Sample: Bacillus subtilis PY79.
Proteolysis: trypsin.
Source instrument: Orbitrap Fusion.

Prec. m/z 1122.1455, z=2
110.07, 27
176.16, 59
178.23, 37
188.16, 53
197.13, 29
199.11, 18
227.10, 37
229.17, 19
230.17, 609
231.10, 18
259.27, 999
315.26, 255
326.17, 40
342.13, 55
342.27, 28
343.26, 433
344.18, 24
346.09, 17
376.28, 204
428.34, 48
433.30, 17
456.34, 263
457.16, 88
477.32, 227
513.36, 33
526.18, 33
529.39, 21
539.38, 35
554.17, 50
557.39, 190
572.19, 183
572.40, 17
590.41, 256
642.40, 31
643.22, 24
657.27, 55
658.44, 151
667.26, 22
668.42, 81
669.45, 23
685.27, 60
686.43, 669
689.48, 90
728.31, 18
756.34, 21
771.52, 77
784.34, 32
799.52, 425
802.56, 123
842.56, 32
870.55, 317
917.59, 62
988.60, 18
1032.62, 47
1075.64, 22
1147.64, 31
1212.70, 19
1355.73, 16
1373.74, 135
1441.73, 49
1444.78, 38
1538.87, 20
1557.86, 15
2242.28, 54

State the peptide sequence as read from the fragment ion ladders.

The neutral mass of the precursor (m/z 1122.1455, 2+) is 2242.276 Da.

y-ion series, C-terminus onward, starting at 19.018 (water plus a proton):
y1 376.28: +357.26 = K(+229.16)
y2 477.32: +101.04 = T
y3 590.41: +113.09 = L/I
y4 689.48: +99.07 = V
y5 802.56: +113.08 = L/I
y6 917.59: +115.03 = D
y7 1032.62: +115.03 = D
y8 1147.64: +115.02 = D
y10 1373.74: +226.10 = a gap that fits E + P (order open)
y11 1444.78: +71.04 = A
y12 1557.86: +113.08 = L/I
From the end of the y ladder to the whole peptide (MH+): 685.42 = a gap (residues unknown)

b-ion ladder, read starting at the N-terminus, from a single proton (1.007):
b1 343.26: +342.25 = L/I with the terminal +229.16
b2 456.34: +113.08 = L/I
b3 557.39: +101.05 = T
b4 686.43: +129.04 = E
b5 799.52: +113.09 = L/I
b6 870.55: +71.03 = A
b(n) 1441.73: +571.18 = a gap (residues unknown)

Together the steps give (+229.16)-LLTELA(226.10 Da)DDDLVLTK(+229.16), with each open stretch written as its mass. L stands for leucine or isoleucine, which have the same mass.

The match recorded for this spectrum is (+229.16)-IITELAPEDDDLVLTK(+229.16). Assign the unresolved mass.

PE accounts for the 226.10 gap (calc. 226.095).
The whole peptide comes to 2242.271 Da, against 2242.276 measured.

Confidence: 0.99
Annotated peaks:
mz,ion
376.28,y1
477.32,y2
590.41,y3
689.48,y4
802.56,y5
917.59,y6
1032.62,y7
1147.64,y8
1373.74,y10
1444.78,y11
1557.86,y12
343.26,b1
456.34,b2
557.39,b3
686.43,b4
799.52,b5
870.55,b6
1441.73,b11
572.40,y3-H2O
1355.73,y10-H2O
539.38,b3-H2O
668.42,b4-H2O
315.26,a1
428.34,a2
529.39,a3
658.44,a4
771.52,a5
842.56,a6
199.11,int. PE-CO
227.10,int. PE
231.10,int. TE
326.17,int. ITE-H2O
342.13,int. PED
344.18,int. ITE
346.09,int. DDD
457.16,int. PEDD
572.19,int. PEDDD
685.27,int. PEDDDL
230.17,intact tag